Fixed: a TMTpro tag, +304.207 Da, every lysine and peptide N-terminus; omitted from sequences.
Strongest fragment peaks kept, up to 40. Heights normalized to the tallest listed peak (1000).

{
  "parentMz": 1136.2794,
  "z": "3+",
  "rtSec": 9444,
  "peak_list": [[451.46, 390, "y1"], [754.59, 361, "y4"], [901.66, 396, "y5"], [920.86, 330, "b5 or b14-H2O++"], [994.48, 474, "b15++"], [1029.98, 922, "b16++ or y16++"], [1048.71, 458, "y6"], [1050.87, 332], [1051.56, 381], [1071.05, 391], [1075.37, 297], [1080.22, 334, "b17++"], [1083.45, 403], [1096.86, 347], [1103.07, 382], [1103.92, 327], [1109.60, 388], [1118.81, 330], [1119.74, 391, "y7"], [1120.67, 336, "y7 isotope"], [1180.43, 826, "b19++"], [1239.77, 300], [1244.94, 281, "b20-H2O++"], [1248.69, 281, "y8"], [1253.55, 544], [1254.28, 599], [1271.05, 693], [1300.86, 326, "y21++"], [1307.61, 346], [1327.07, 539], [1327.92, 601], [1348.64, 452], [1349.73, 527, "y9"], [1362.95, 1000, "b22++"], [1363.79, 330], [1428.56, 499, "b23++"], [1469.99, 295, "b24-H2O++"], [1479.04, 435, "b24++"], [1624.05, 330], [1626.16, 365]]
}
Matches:
  ILYLINQGEHLGTTEATEAFFAMTK (99%)
Elemental formula: C143[13C]14H246N32[15N]4O45S | Monoisotopic mass: 3405.8140 Da | Matched intensity: 51% | Backbone bonds with an ion: 11 of 24 | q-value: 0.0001 | Protein's organism: Homo sapiens | Observed mass: 3405.816 Da

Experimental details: The sample under study is from Homo sapiens. Recorded for this sample: strain: HEK293T; material: cultured cells; extract: AHA-labelled newly synthesized proteins, streptavidin enrichment. Digestion protease: trypsin. Fragmentation was carried out by CID, with Orbitrap Fusion Lumos as the instrument. Fragments were measured at unit resolution, so match them within 0.5 m/z.